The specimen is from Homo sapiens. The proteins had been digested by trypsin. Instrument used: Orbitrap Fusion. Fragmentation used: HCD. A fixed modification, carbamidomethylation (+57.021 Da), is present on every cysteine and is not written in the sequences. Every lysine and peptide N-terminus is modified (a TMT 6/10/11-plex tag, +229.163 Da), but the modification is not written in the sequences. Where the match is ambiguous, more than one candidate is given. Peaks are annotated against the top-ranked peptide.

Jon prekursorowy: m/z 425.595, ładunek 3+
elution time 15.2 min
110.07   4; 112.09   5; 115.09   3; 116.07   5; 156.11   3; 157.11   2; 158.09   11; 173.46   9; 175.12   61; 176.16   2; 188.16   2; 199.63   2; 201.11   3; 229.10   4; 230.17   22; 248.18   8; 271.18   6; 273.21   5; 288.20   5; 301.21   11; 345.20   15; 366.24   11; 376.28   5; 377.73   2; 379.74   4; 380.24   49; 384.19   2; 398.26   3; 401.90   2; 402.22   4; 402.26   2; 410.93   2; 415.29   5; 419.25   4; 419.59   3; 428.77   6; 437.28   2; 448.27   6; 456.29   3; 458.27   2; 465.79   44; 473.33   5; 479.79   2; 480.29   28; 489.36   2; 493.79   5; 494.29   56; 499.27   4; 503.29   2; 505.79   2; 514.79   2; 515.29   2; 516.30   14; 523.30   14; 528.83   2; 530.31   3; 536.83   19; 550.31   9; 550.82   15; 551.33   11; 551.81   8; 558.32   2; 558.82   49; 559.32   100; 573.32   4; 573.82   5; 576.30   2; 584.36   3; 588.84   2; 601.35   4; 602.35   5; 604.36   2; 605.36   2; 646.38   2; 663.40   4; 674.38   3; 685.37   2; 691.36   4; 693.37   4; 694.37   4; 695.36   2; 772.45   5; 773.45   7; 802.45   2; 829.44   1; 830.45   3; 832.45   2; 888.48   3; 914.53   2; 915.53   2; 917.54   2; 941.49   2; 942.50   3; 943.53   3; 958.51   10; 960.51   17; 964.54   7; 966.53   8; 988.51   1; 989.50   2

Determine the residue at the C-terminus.
Arginine, R.

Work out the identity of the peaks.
{"imm R-NH3": 112.09, "y1-H2O": 157.11, "y1-NH3": 158.09, "y1": 175.12, "whole tag": 230.17, "y2-NH3": 271.18, "y2": 288.20, "b1": 345.20, "b3^2+": 380.24, "b2": 402.22, "y3": 419.25, "precursor-H2O^3+": 419.59, "b4^2+": 428.77, "y5^2+": 437.28, "y6^2+": 465.79, "b5^2+": 494.29, "y4-NH3": 499.27, "y4": 516.30}

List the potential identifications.
DGKPMLR (99%)